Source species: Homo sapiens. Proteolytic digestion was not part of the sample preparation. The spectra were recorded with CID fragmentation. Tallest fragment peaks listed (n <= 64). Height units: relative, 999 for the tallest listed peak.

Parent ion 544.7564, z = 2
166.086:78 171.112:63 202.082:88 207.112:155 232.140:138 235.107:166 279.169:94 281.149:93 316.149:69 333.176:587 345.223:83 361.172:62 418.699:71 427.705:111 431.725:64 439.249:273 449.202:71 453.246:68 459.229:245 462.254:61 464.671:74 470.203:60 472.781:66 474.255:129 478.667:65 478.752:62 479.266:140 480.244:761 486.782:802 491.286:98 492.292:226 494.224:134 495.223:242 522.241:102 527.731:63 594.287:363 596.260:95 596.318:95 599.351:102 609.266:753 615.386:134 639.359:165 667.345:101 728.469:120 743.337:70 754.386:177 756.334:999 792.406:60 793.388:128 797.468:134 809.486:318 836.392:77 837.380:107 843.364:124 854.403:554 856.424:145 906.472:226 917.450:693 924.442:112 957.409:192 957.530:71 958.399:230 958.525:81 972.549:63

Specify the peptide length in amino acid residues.
The peptide has 9 residues.

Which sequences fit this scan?
AYPYNFSNL
Confidence: confident

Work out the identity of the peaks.
202.082 (internal SN), 207.112 (a2), 235.107 (b2), 316.149 (y3-NH3), 333.176 (y3), 480.244 (y4), 495.223 (b4), 594.287 (y5), 609.266 (b5), 756.334 (b6), 836.392 (y7-H2O), 837.380 (y7-NH3), 843.364 (b7), 854.403 (y7), 957.409 (b8)
Probable second peptide in the scan: AVYDFFIGR, 2+, precursor 544.28. Ions: 171.112 (b2), 232.140 (y2), 345.223 (y3), 449.202 (b4), 492.292 (y4), 639.359 (y5), 743.337 (b6), 754.386 (y6), 856.424 (b7), 917.450 (y7)